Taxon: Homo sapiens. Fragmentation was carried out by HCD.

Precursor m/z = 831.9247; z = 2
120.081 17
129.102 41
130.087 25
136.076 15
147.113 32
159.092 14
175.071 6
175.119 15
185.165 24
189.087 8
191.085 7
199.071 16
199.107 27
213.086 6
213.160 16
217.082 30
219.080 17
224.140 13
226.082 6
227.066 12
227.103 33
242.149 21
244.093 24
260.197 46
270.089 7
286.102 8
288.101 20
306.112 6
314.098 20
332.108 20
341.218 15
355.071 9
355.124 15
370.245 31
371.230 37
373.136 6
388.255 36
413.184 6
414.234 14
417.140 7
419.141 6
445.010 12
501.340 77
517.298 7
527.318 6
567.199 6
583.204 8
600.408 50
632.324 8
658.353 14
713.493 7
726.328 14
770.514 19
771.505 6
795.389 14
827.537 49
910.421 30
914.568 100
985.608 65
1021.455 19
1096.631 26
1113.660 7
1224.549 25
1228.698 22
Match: MSSEDQASGGIVLQLK [99%]
PTMs: none
Matched intensity: 72%
Bond coverage: 14 of 15
Measured neutral mass: 1661.835 Da
Stretches of unproven order: M1-S2
Fragment annotation:
y1-H2O: 129.102
y1-NH3: 130.087
y1: 147.113
internal SS: 175.071
internal IV-CO: 185.165
internal SE-CO: 189.087
a2: 191.085
internal SE-H2O: 199.071
internal IV: 213.160
internal SE: 217.082
b2: 219.080
internal LQ: 242.149
internal DQ: 244.093
y2: 260.197
b3-H2O: 288.101
b3: 306.112
internal SED-H2O: 314.098
internal SED: 332.108
internal VLQ: 341.218
internal EDQ-H2O: 355.124
y3-H2O: 370.245
y3-NH3: 371.230
internal EDQ: 373.136
y3: 388.255
b4-H2O: 417.140
internal SSED: 419.141
y4: 501.340
y5: 600.408
y6: 713.493
y7: 770.514
y8: 827.537
y9: 914.568
y10: 985.608
y11-NH3: 1096.631
y11: 1113.660
y12: 1228.698